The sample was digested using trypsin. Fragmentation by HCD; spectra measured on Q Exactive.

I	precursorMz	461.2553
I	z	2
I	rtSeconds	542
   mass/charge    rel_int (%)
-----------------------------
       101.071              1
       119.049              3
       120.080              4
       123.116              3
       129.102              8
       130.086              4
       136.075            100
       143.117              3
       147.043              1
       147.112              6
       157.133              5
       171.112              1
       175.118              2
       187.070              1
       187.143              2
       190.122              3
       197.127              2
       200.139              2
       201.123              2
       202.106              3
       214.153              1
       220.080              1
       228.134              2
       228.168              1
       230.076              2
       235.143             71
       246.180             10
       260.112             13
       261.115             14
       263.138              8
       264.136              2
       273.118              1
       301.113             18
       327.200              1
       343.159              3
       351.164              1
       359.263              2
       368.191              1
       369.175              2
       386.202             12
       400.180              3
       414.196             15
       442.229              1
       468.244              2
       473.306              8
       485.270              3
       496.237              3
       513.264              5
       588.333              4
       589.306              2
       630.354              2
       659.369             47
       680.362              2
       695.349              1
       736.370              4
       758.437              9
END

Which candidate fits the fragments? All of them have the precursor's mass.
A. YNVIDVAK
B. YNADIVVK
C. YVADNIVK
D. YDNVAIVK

C, peptide YVADNIVK.

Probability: 99%
Assigned peaks:
136.075  imm Y
235.143  a2
659.369  y6
301.113  int(ADN)
414.196  int(ADNI)
246.180  y2
758.437  y7
473.306  y4
129.102  y1-H2O
263.138  b2
147.112  y1
588.333  y5
130.086  y1-NH3
143.117  int(VA-CO)
400.180  int(VADN)
343.159  int(DNI)
228.134  int(NI)
359.263  y3
230.076  int(DN)
200.139  int(NI-CO)
327.200  int(NIV)
228.168  y2-H2O
187.070  int(AD)
171.112  int(VA)
442.229  int(DNIV)